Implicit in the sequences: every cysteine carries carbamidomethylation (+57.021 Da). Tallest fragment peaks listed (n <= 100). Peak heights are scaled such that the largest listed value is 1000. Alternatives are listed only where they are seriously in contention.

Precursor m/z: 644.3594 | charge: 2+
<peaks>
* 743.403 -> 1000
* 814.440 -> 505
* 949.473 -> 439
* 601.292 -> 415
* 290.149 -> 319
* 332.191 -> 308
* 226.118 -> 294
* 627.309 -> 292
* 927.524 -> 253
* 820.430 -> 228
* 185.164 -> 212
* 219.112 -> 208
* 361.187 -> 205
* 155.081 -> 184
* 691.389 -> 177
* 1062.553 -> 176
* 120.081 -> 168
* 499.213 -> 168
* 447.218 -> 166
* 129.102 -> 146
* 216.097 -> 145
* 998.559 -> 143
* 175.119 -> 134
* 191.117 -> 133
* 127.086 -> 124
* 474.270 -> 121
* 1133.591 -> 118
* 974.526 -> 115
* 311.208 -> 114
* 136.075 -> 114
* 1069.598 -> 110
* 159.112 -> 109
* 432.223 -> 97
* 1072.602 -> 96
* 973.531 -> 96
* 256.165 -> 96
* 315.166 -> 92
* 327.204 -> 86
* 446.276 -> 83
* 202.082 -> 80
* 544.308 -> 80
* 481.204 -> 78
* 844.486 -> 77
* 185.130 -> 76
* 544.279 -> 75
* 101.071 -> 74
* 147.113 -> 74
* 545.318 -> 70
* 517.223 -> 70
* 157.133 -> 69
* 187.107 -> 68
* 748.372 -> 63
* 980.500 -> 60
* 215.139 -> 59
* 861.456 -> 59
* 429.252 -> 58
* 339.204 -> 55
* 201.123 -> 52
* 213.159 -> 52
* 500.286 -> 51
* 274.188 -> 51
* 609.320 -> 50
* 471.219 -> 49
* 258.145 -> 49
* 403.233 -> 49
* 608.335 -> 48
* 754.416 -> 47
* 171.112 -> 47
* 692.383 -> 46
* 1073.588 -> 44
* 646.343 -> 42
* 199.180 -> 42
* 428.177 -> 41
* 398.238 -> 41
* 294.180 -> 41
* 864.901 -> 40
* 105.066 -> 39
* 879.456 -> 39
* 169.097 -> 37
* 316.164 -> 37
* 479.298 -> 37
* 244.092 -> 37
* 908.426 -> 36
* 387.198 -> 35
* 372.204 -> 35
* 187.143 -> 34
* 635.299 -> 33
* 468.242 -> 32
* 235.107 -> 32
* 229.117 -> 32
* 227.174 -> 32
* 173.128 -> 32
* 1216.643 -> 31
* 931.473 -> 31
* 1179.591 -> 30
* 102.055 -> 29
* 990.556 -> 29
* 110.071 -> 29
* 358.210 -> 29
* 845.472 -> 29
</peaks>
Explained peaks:
102.055 → imm. E
120.081 → imm. F
175.119 → y1
191.117 → a2
219.112 → b2
256.165 → internal AAL
274.188 → y2
290.149 → b3
315.166 → y6-NH3++
327.204 → internal AALA
361.187 → b4
372.204 → y7++
403.233 → y3
446.276 → a5
474.270 → b5
743.403 → y7
814.440 → y8
927.524 → y9
998.559 → y10
1069.598 → y11
Candidate: AFAALAPSGVEVR (confident, 99%)
PTMs: none; Formula: C58H94N16O17; Mass error: +4.6 ppm; Share of listed intensity explained: 35%; Bond coverage: 8 of 12; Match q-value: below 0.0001; Precursor neutral mass: 1286.704 Da; Residues the ladder does not order: A1-F2, P7-V10
Another precursor seems to contribute: GPALEEFGQAIR/2 at m/z 644.33, with b2 155.081, b3 226.118, b4 339.204, b5 468.242, y6 691.389, y7 820.430, y8 949.473, y9 1062.553, y10 1133.591

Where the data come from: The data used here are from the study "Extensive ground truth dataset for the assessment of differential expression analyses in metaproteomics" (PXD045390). Proteolytic enzyme: trypsin. The measurements used Orbitrap Exploris 480 as the mass spectrometer and HCD for fragmentation.